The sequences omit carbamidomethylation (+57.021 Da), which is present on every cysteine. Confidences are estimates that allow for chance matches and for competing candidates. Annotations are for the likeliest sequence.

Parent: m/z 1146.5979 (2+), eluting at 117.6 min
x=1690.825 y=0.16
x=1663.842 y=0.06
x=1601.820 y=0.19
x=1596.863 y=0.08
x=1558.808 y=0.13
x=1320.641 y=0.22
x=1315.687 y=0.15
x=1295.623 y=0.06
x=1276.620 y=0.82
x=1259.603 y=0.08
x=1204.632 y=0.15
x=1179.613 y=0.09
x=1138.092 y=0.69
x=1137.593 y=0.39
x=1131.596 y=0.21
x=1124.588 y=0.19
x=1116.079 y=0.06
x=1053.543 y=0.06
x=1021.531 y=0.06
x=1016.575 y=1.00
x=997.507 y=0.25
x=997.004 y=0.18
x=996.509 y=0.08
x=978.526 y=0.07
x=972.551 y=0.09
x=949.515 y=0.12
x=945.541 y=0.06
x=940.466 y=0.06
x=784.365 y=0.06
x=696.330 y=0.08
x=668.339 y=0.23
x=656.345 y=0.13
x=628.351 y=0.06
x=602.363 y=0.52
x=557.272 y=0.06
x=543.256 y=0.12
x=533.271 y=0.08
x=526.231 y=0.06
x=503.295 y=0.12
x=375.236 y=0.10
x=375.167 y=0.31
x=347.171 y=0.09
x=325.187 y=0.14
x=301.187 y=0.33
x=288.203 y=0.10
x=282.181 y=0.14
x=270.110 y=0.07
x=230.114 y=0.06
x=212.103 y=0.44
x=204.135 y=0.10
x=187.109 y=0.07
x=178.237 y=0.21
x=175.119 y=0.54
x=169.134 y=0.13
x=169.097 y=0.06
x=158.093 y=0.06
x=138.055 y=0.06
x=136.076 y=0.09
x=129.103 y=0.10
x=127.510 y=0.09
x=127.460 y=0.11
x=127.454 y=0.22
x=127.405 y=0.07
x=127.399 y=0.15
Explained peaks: none
Peptide candidates: no confident match
Precursor neutral mass: 2291.181 Da

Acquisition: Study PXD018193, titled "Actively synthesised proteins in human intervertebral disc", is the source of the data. The biological material was derived from Homo sapiens. Recorded for this sample: material: nucleus pulposus; treatment: ex vivo explant culture with heavy arginine and lysine in hypoxia (1% oxygen); time: 7 days; medium: arginine- and lysine-free alpha-MEM with 10% dialysed FBS, Arg6 and Lys4. Proteolytic enzyme: trypsin. Mass spectrometer Orbitrap Fusion Lumos, fragmentation HCD.